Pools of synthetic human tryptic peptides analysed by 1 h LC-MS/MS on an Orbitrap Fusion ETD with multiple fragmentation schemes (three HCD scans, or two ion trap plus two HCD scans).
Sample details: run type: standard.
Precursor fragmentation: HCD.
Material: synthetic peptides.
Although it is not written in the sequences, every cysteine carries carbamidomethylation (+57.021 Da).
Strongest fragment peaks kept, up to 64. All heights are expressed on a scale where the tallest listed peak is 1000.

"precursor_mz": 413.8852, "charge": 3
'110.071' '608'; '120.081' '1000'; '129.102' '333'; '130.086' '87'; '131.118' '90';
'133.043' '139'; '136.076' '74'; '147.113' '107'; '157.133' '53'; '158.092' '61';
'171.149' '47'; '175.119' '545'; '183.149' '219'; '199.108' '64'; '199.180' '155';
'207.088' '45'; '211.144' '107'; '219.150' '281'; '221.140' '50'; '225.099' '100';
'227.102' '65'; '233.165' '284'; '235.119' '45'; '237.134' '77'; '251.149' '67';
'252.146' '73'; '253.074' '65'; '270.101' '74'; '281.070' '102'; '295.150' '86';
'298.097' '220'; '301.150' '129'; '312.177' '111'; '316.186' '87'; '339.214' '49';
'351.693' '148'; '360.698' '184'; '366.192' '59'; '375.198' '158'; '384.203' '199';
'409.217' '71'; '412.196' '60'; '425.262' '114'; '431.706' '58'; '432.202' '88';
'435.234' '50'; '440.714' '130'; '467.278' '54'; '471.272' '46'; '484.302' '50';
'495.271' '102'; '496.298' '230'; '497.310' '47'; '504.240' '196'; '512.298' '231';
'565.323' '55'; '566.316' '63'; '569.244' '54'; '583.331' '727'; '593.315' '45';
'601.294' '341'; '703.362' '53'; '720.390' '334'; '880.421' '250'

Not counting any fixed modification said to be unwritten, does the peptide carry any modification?
No, none to report.

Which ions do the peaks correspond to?
imm H 110.071; imm F 120.081; imm C(cam) 133.043; y1-NH3 158.092; y1 175.119; int. HS-H2O 207.088; a2 219.150; int. HS 225.099; int. LH 251.149; int. CH-CO 270.101; y2-NH3 295.150; int. CH 298.097; y2 312.177; y6-H2O++ 351.693; y6++ 360.698; int. HSAL 409.217; y3 425.262; y7-H2O++ 431.706; y7-NH3++ 432.202; y7++ 440.714; y4 496.298; y5-H2O 565.323; y5 583.331; y6-NH3 703.362; y6 720.390; y7 880.421

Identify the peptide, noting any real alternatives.
VFICHSALHR (near certain)